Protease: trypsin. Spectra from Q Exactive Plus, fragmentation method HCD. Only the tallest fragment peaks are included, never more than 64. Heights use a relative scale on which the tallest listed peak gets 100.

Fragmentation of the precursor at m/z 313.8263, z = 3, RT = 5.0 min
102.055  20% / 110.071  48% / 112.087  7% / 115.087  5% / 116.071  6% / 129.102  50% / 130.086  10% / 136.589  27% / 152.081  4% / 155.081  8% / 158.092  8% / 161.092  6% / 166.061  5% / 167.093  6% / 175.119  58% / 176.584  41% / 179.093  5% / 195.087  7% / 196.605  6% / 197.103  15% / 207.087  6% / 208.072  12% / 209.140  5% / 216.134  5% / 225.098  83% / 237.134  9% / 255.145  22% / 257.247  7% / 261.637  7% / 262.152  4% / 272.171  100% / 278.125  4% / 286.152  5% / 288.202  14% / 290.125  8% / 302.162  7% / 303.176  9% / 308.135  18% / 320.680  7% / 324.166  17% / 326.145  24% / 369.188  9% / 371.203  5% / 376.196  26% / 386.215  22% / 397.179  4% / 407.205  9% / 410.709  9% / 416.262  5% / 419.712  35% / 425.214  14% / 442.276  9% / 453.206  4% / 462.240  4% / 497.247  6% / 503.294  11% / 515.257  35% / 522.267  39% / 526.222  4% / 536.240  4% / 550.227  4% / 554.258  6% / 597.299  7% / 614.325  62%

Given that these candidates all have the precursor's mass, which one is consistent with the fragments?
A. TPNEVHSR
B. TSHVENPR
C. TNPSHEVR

Answer: B, TSHVENPR.

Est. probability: 0.99
Fragment assignments:
102.06,immonium E
110.07,immonium H
112.09,immonium R-NH3
136.59,y2^2
158.09,y1-NH3
161.09,a2
175.12,y1
197.10,internal SH-CO
207.09,internal SH-H2O
209.14,internal HV-CO
225.10,internal SH
237.13,internal HV
255.15,y2-NH3
272.17,y2
308.14,b3-H2O
324.17,internal SHV
326.15,b3
369.19,y3-NH3
376.20,y6^2
386.22,y3
407.21,b4-H2O
410.71,y7-H2O^2
419.71,y7^2
425.21,b4
453.21,internal SHVE
497.25,y4-H2O
515.26,y4
554.26,b5
597.30,y5-NH3
614.33,y5